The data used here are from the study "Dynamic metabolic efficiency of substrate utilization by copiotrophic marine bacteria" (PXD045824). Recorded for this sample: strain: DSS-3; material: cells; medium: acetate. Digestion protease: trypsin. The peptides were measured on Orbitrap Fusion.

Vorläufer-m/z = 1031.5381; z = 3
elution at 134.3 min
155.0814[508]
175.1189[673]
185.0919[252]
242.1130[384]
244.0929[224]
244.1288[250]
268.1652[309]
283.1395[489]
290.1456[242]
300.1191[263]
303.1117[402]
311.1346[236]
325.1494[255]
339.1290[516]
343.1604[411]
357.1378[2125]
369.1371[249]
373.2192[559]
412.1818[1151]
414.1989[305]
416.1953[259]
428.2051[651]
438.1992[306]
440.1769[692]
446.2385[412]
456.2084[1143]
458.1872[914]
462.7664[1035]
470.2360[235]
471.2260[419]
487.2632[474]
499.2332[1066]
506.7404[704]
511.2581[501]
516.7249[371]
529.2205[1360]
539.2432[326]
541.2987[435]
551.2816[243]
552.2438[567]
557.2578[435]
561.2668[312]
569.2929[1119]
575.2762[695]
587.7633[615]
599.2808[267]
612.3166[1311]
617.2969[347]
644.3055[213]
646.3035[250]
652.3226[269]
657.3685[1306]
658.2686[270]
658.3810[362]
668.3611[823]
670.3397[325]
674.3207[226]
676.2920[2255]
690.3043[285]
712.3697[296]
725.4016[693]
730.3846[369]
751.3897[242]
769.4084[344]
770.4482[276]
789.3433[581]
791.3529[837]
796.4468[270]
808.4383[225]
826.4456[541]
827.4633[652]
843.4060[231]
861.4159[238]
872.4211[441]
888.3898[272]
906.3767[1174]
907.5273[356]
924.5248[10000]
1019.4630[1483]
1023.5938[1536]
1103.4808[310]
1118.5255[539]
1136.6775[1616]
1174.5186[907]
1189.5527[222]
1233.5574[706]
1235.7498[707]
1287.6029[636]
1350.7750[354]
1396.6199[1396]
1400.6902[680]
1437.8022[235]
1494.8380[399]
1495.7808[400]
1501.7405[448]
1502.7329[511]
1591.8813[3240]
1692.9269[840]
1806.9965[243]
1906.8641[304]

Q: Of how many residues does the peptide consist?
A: The peptide is 31 residues long.

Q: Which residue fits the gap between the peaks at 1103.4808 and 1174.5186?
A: Between the peaks lies a gap of 71.0378, matching alanine (A), for which the residue mass is 71.0371.

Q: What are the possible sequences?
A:
1) DPSSAAFPVC(cam)AALITPGSDVLVPGIGLNPTR (prob. 0.99)

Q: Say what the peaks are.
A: 155.0814: int(PG), 175.1189: y1, 185.0919: a2, 242.1130: int(PGS), 268.1652: int(PGI), 300.1191: b3, 303.1117: int(C(cam)AA), 343.1604: int(PSSA), 357.1378: int(PGSD), 369.1371: b4-H2O, 373.2192: y3, 414.1989: int(PSSAA), 416.1953: int(C(cam)AAL), 440.1769: b5-H2O, 456.2084: int(PGSDV), 458.1872: b5, 462.7664: y9^2+, 470.2360: y4-NH3, 487.2632: y4, 499.2332: int(PVC(cam)AA), 529.2205: b6, 561.2668: int(PSSAAF), 569.2929: int(PGSDVL), 612.3166: int(PVC(cam)AAL), 657.3685: y6, 676.2920: b7, 770.4482: y7, 796.4468: y16^2+, 872.4211: b9, 924.5248: y9, 1023.5938: y10, 1103.4808: b11, 1136.6775: y11, 1174.5186: b12, 1235.7498: y12, 1287.6029: b13, 1350.7750: y13, 1400.6902: b14, 1437.8022: y14, 1494.8380: y15, 1501.7405: b15, 1502.7329: b15 13C, 1591.8813: y16, 1692.9269: y17
Apparently also in the isolation window: ATLEMALMGDGVPANEVYDVLDTDEGVDR (3+, m/z 1032.48): 290.1456: y2, 446.2385: y4, 575.2762: y5, 617.2969: b6, 690.3043: y6, 730.3846: b7, 791.3529: y7, 861.4159: b8, 906.3767: y8, 1019.4630: y9, 1118.5255: y10, 1189.5527: b12, 1233.5574: y11, 1396.6199: y12, 1906.8641: y17